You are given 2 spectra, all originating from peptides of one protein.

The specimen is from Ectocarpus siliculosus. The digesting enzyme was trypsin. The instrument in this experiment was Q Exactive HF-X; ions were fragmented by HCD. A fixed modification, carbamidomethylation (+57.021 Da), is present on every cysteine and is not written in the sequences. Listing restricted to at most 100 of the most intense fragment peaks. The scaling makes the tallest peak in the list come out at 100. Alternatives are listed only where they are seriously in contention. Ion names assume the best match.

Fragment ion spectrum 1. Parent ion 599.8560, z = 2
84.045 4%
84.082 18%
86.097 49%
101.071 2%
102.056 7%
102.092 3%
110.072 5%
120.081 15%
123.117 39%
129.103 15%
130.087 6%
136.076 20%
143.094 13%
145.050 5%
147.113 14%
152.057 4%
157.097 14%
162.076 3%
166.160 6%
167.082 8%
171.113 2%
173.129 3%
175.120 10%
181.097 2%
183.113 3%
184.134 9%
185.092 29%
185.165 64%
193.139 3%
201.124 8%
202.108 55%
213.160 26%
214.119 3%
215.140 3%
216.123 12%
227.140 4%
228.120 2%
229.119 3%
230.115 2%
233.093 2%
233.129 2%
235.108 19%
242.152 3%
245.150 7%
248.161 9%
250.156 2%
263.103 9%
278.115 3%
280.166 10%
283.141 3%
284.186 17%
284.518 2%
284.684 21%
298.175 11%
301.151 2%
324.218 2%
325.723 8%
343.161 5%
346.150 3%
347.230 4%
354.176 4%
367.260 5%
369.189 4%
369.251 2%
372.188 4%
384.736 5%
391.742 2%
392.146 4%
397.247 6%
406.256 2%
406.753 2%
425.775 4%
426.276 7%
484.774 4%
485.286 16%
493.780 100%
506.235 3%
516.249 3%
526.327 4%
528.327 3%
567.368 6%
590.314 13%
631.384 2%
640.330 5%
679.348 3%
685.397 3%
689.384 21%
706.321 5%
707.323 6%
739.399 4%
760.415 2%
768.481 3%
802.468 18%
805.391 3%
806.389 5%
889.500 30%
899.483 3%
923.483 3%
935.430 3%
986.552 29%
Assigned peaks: Imm-E-H2O at 84.05, Imm-K-NH3 at 84.08, Imm-L/I at 86.10, Imm-E at 102.06, y1-H2O at 129.10, y1-NH3 at 130.09, y1 at 147.11, a2 at 185.17, b2 at 213.16, y2 at 248.16, int LPS-H2O at 280.17, int LPS at 298.18, int VNE at 343.16, y3 at 347.23, a4 at 369.25, b4 at 397.25, y9-H2O^2 at 484.77, y9^2 at 493.78, y5 at 590.31, int PSIVNE at 640.33, y6 at 689.38, y7 at 802.47, y8 at 889.50, y9 at 986.55
Ranking: {"VLPSIVNEVTK": "very strong"}

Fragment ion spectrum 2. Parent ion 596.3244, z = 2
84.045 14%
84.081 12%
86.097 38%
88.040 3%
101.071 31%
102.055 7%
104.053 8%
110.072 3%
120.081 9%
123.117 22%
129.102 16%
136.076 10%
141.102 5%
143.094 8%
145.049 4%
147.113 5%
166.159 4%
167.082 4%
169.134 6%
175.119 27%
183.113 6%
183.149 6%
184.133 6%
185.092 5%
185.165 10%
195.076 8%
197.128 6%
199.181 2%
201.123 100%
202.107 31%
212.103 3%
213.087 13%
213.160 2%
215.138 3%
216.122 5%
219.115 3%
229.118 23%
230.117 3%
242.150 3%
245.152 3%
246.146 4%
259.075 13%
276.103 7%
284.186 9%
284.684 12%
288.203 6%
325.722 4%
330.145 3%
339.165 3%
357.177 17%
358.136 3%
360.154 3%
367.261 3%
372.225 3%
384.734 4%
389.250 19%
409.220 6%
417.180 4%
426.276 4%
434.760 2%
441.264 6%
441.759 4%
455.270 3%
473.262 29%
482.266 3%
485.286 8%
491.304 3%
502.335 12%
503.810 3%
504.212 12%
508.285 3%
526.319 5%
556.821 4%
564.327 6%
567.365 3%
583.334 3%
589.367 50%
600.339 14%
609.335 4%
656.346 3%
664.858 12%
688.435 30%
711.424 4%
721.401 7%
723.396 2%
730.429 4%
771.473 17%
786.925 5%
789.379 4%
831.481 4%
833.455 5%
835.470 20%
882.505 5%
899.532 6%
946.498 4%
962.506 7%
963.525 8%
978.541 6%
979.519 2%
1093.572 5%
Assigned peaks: Imm-Q-NH3 at 84.05, Imm-L/I at 86.10, a1 at 88.04, Imm-Q at 101.07, Imm-M at 104.05, y1 at 175.12, int IT-H2O at 197.13, a2 at 201.12, int IT at 215.14, b2 at 229.12, int LQ at 242.15, int QM(+15.99) at 276.10, y2 at 288.20, b3-H2O at 339.17, b3 at 357.18, y3-NH3 at 372.23, y3 at 389.25, y8-H2O^2 at 473.26, y8^2 at 482.27, y4 at 502.34, b4 at 504.21, precursor-CH4SO^2 at 564.33, y5 at 589.37, y6 at 688.44, y7-CH4SO at 771.47, y7 at 835.47, y8-CH4SO at 899.53, y8-NH3 at 946.50, y8 at 963.53
Ranking: {"DLQM(+15.99)VSITLR": "very strong"}

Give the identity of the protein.
Prohibitin (Phb2, D7G0Y3).

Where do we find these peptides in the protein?
DLQMVSITLR (134-143), VLPSIVNEVTK (168-178).

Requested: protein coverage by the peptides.
Coverage by residue: 21 of 340 (6%).